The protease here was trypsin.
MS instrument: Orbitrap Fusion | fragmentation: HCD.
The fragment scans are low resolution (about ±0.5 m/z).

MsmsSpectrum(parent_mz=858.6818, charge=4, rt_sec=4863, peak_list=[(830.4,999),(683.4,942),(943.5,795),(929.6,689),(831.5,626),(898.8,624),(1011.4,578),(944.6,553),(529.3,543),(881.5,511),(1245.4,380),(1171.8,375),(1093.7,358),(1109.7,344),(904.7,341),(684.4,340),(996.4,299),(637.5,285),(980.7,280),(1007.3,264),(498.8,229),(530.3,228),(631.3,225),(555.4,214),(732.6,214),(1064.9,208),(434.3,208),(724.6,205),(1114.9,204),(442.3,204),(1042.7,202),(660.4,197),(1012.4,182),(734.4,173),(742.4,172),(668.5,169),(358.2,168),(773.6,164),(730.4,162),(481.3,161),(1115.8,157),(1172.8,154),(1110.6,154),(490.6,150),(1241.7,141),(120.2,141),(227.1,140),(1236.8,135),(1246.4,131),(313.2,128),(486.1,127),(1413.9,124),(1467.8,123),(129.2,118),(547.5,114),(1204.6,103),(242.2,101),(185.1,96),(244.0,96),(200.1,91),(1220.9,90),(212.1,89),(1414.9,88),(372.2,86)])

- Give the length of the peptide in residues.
  Number of residues: 30.

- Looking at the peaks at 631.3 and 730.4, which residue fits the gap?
  A gap of 99.1 fits valine (V), residue mass 99.1.

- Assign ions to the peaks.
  {"y5": 631.3, "y6": 730.4, "y8": 929.6, "y9": 1042.7, "y12": 1413.9, "y19++": 1114.9, "y20++": 1171.8, "y21++": 1245.4, "y26+++": 1007.3, "b5": 529.3, "b7": 683.4, "b8": 830.4, "b9": 943.5, "b11": 1204.6, "b13++": 724.6, "a1 or y1-H2O": 129.2, "imm(F)": 120.2, "b5 isotope": 530.3, "b7 isotope": 684.4, "b8 isotope": 831.5, "y12 isotope": 1414.9}

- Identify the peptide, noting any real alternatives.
  #1 RGAEDPGFIFNNEQLAQMNEQLAQVNELKK (0.99)